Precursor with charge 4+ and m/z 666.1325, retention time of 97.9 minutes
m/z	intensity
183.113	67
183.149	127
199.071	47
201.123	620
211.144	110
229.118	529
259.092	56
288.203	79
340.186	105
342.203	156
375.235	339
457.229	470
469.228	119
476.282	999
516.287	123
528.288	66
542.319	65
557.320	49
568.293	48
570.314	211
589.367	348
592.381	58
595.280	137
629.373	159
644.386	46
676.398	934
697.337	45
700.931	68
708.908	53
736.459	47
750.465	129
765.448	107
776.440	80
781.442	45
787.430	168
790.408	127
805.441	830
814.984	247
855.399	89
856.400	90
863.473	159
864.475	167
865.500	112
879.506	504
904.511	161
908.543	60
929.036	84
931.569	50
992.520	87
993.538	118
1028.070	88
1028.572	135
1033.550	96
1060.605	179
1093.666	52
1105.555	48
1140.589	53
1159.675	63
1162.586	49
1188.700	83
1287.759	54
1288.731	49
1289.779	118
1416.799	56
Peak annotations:
- 288.20: y2
- 375.24: y3
- 476.28: y4
- 589.37: y5
- 676.40: y6
- 805.44: y7
- 904.51: y8
- 1033.55: y9
- 1162.59: y10
- 229.12: b2
- 342.20: b3
- 457.23: b4
- 570.31: b5
- 908.54: b8
- 1093.67: b10
- 1289.78: b12
- 750.47: b14++
- 814.98: b15++
- 879.51: b16++
- 929.04: b17++
- 787.43: y7-H2O
- 1028.07: b19-H2O++
- 1028.57: b19-NH3++
- 201.12: a2
- 542.32: a5
- 183.15: internal PL-CO
- 211.14: internal PL
- 259.09: internal EE
- 340.19: internal PIE
- 469.23: internal PIEE
- 592.38: internal PLGKPV
- 697.34: internal PIEEVE
Ranked matches:
1. DLLDIKPLGKPVPIEEVESITSIR, 99%
Molecular formula: C120H205N29O38
Monoisotopic mass: 2660.5000 Da
Matched intensity: 75%
Bonds covered: 16 of 23
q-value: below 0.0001
Organism: Paracoccus denitrificans
Stretches of unproven order: D1-L2, K6-L8, G9-K10, P11-V12, P13-I14, I23-R24

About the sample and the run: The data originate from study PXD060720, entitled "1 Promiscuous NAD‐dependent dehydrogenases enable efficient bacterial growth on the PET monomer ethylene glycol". The sample comes from Paracoccus denitrificans SD1. Cell pellets lysed in detergent with heat and sonication, reduced (TCEP), alkylated (iodoacetamide), SP3 cleanup and tryptic digest, C18 desalting; nanoLC C18 reversed-phase, Orbitrap, data-independent acquisition. Sample details: material: cells. Enzymatic digestion was performed using trypsin. Spectra were acquired by HCD fragmentation; the instrument was Orbitrap Exploris 480.